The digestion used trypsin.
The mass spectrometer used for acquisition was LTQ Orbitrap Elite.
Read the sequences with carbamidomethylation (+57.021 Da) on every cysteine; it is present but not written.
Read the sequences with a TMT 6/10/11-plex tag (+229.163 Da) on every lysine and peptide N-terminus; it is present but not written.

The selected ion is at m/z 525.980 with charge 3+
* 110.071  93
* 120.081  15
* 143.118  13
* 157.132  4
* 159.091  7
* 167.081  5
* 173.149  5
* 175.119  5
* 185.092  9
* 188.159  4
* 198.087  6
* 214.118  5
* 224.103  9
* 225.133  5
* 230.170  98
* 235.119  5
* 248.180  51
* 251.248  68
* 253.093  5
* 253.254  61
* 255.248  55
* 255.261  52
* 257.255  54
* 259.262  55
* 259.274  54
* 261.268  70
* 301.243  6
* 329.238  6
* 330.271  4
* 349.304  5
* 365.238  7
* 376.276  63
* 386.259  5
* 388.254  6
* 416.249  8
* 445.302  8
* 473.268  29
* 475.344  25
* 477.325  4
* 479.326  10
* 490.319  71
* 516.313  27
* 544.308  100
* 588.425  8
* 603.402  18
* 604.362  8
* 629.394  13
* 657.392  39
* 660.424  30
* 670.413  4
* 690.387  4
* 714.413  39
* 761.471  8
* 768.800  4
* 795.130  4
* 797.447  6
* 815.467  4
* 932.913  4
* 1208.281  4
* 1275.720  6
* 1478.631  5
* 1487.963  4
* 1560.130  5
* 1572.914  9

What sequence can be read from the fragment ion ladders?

Neutral mass 1574.918 Da (precursor m/z 525.980, 3+).

y ions read from the C-terminal end; the starting point is water plus a proton (19.018):
y1 376.276: +357.258 = K(+229.16)
y2 490.319: +114.043 = N
y3 603.402: +113.083 = L/I
y4 660.424: +57.022 = G
y5 761.471: +101.047 = T
From: last y ion; to: whole peptide (MH+); difference: 814.45 = a stretch of undetermined residues

Reading from the N-terminal end, the b series starts at a proton (1.007):
b1 416.249: +415.242 = W with the terminal +229.16
b2 473.268: +57.019 = G
b3 544.308: +71.040 = A
b4 657.392: +113.084 = L/I
b5 714.413: +57.021 = G
b6 815.467: +101.054 = T

Answer: the peptide is WGALGTTGLNK, with calculated mass 1574.919 Da. The steps do not tell L from I, so the letters chosen there are not shown by the ladders.

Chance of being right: 99%
Fragment assignments:
* 159.091 = imm W
* 230.170 = cleaved tag
* 376.276 = y1
* 388.254 = a1
* 416.249 = b1
* 473.268 = b2
* 490.319 = y2
* 516.313 = a3
* 544.308 = b3
* 603.402 = y3
* 629.394 = a4
* 657.392 = b4
* 660.424 = y4
* 714.413 = b5
* 761.471 = y5
* 797.447 = b6-H2O
* 815.467 = b6